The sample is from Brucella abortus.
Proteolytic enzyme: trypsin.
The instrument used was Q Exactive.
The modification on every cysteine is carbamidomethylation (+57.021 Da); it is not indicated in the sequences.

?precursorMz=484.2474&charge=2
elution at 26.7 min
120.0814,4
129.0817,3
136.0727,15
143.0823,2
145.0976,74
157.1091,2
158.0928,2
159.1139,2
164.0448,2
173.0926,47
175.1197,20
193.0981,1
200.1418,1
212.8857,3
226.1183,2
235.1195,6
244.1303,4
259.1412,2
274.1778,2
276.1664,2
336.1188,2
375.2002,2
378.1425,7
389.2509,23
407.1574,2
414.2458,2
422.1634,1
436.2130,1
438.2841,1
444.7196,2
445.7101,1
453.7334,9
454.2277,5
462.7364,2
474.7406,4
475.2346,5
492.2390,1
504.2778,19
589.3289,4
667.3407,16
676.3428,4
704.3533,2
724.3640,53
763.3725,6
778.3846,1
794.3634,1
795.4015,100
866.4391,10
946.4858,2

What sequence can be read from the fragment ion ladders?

Precursor: m/z 484.2474; charge: 2+; neutral mass: 966.480 Da.

y series | from C-terminus | start H2O + H+ (19.018):
y1 175.1197: +156.1019 = R
y2 276.1664: +101.0467 = T
y3 389.2509: +113.0845 = L/I
y4 504.2778: +115.0269 = D
y5 667.3407: +163.0629 = Y
y6 724.3640: +57.0233 = G
y7 795.4015: +71.0375 = A
y8 866.4391: +71.0376 = A
Delta (MH+ - last y): 101.05 = T

We read the b series from the N-terminus, starting from a proton (1.007):
b2 173.0926: +172.0853 = possibly A + T (order not shown)
b3 244.1303: +71.0377 = A

The peptide matched here is TAAGYDLTR; its mass is calculated as 966.477 Da. Note that the steps do not separate L from I.

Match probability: 0.99
Fragment assignments:
175.1197,y1
276.1664,y2
389.2509,y3
504.2778,y4
667.3407,y5
724.3640,y6
795.4015,y7
866.4391,y8
173.0926,b2
244.1303,b3
157.1091,y1-H2O
158.0928,y1-NH3
259.1412,y2-NH3
778.3846,y7-NH3
226.1183,b3-H2O
145.0976,a2
143.0823,internal AA
336.1188,internal GYD
407.1574,internal AGYD